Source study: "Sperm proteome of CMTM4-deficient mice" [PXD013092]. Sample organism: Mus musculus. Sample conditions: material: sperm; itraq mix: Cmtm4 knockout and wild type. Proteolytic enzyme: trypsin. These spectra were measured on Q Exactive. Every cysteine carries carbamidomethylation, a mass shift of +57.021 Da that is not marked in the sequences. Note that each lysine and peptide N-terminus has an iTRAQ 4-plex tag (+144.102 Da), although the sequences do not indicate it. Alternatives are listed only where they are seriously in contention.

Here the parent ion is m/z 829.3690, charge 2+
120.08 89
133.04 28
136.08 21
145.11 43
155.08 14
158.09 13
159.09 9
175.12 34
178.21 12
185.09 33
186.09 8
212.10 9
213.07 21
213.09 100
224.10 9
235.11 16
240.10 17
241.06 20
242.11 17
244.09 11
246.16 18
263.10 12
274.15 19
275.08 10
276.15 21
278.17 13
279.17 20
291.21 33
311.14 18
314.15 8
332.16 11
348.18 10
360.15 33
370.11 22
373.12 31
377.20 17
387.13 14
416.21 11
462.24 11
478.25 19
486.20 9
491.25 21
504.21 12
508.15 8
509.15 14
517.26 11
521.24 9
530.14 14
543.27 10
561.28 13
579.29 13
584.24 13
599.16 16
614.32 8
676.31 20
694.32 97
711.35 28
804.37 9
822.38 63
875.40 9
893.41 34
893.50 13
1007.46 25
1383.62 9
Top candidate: MTTTDQANCPDFL
Confidence: almost certain
Not ruled out: none in contention
Mods: only the fixed ones; Elemental formula: C66[13C]3H108N17[15N]O25S2; Calculated monoisotopic mass: 1656.7245 Da; Cleavages seen: 10 of 12; Protein's organism: Mus musculus; Order not fixed by the main ion series: P10-D11, F12-L13
Explained peaks:
120.08,imm(F)
133.04,imm(C(cam))
145.11,whole tag
276.15,b1
279.17,y2
360.15,internal-PDF
373.12,internal-CPD
377.20,b2
478.25,b3
491.25,y4
561.28,b4-H2O
579.29,b4
676.31,b5-H2O
694.32,b5
804.37,b6-H2O
822.38,b6
875.40,b7-H2O
893.41,b7
1007.46,b8